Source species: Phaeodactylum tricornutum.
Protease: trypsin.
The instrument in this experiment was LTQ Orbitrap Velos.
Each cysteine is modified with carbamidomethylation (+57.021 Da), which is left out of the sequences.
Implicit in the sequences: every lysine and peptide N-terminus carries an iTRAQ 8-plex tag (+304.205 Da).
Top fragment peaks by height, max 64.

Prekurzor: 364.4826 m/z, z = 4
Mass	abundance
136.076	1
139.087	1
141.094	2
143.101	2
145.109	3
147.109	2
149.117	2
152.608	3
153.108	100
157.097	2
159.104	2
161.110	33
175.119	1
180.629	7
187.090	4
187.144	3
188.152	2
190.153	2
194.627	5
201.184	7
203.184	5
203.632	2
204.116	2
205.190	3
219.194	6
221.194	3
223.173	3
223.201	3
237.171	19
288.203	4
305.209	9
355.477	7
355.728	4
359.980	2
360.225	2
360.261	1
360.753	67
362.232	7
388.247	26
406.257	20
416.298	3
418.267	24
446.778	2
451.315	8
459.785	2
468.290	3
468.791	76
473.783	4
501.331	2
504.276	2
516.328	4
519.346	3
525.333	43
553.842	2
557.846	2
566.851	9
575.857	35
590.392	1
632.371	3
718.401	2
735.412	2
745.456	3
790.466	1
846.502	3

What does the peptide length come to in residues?
The peptide has 7 residues.

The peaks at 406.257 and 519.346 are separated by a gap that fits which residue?
The interval measures 113.089 and matches leucine or isoleucine (L/I), residue mass 113.084.

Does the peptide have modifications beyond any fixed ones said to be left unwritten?
No.

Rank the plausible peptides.
TLTDLRK
Chance of being right: 99%

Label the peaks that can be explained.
{"451.315": "y1", "360.753": "y3^2", "418.267": "y4^2", "468.791": "y5^2", "525.333": "y6^2", "406.257": "b1", "519.346": "b2", "735.412": "b4", "590.392": "y2-17", "459.785": "y5-18^2", "516.328": "y6-18^2", "501.331": "b2-18", "359.980": "precursor-18^4", "360.225": "precursor-17^4", "305.209": "tag ion"}